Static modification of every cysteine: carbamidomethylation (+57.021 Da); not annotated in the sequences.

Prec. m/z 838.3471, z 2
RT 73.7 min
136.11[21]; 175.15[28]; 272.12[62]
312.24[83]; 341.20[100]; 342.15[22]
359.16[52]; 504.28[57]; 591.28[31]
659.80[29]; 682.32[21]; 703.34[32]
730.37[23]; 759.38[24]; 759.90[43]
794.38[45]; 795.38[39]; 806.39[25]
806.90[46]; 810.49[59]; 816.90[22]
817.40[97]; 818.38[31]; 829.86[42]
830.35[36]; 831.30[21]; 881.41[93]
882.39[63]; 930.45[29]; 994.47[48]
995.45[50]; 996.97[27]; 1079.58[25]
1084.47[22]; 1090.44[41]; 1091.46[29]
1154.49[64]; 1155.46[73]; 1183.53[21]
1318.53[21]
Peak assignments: y1 +R 175.15, y2 +H 312.24, y6 794.38, y7 +S 881.41, y8 +L 994.47, y9 +C 1154.49, y12++ +LSY 759.38, b2 +[Carbamyl]-DL 272.12, b3 +S 359.16, b5 +YC 682.32, b3-H2O 341.20, b4-H2O 504.28, immonium Y 136.11
Interpretation: [Carbamyl]-DLSYCLSGM[Oxidation]YDHR (prob. 0.80); alternatively other (prob. 0.20)

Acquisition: Derived from Homo sapiens. The digesting enzyme was trypsin. Precursors were fragmented using HCD; instrument: Orbitrap Fusion Lumos. MS2 resolution: low (0.5 m/z tolerance).